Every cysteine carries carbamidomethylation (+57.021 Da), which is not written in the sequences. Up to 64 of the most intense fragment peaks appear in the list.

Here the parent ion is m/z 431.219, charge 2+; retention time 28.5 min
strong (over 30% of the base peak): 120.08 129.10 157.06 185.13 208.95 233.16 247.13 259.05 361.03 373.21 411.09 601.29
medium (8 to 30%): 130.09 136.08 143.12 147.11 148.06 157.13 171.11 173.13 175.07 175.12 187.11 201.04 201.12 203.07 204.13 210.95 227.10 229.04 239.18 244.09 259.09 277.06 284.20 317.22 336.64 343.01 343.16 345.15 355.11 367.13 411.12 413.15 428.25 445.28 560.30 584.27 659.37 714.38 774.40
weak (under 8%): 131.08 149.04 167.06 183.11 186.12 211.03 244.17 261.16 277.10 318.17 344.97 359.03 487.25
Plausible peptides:
- SDVDQLGK, probability 99%
Elemental formula: C35H60N10O15
Intensity explained: 21%
From protein: Cyclin-dependent kinase 6 (CDK6, Q00534)
Species: Homo sapiens
Neutral mass: 860.423 Da
Cleavage: one end was not made by the enzyme
Order not shown by the fragments: none
Peak annotations: 129.10: y1-H2O, 130.09: y1-NH3, 147.11: y1, 175.07: a2, 186.12: y2-H2O, 187.11: y2-NH3, 203.07: b2, 204.13: y2, 317.22: y3, 428.25: y4-NH3, 445.28: y4, 560.30: y5, 659.37: y6, 774.40: y7

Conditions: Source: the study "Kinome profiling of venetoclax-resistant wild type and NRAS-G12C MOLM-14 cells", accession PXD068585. organism=Homo sapiens. The study asks how acute myeloid leukemia cells become resistant to venetoclax and gilteritinib, with RAS pathway stimulation as the suspected cause. Kinome profiling by multiplexed kinase inhibitor bead enrichment compared MOLM-14 cells with wild type or G12C-mutant NRAS, either treatment-naive or venetoclax resistant. Cell lysates (1 mg protein) enriched on multiplexed kinase inhibitor beads, eluted, reduced/alkylated, trypsin digested, C18 desalted; 120-min C18 nanoLC gradient, Orbitrap DDA (HCD, 20 dependent scans). Sample conditions: strain: MOLM-14; material: cells; genotype: NRAS G12C; extract: multiplexed kinase inhibitor bead enrichment. The enzyme used for digestion was trypsin. Instrument = Q Exactive HF; fragmentation = HCD.